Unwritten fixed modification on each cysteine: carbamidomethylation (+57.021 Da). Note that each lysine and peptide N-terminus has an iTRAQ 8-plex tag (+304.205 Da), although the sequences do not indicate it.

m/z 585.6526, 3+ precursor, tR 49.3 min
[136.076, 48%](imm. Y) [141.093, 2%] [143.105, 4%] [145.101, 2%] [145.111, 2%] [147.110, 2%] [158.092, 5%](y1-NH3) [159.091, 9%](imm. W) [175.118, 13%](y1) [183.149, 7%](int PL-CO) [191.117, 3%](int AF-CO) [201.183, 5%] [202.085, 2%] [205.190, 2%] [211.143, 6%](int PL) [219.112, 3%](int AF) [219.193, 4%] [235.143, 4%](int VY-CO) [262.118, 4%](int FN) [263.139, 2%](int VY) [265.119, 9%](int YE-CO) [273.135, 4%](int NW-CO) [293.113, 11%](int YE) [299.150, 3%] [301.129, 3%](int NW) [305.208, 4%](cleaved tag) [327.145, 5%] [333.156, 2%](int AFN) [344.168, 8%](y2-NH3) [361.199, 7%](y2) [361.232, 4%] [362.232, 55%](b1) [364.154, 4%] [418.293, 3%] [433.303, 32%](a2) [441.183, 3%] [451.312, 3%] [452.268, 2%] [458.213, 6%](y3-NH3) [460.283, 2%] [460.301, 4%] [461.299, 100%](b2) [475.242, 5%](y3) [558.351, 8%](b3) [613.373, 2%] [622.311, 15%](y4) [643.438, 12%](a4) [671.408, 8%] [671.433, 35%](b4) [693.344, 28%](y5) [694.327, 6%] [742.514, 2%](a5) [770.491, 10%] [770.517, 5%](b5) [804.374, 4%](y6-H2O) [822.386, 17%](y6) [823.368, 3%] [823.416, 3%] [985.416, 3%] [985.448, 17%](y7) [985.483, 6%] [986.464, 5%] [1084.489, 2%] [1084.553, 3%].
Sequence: GVPLVYEAFNWR, 99%
Calculated mass: 1753.9458 Da; Bonds covered: 11 of 11; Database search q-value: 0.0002; Source protein: phosphoenolpyruvate carboxykinase (GTP) (PCK2, A0ABI7ZXR9); Position in protein: 458-469; Species: Felis catus; Measured neutral mass: 1753.936 Da

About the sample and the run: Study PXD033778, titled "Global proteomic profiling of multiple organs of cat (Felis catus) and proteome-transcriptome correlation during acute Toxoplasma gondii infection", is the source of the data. This sample is of Felis catus origin. The sample: time: 7 days post-infection. Proteins were subjected to digestion with trypsin. The instrument was TripleTOF 5600.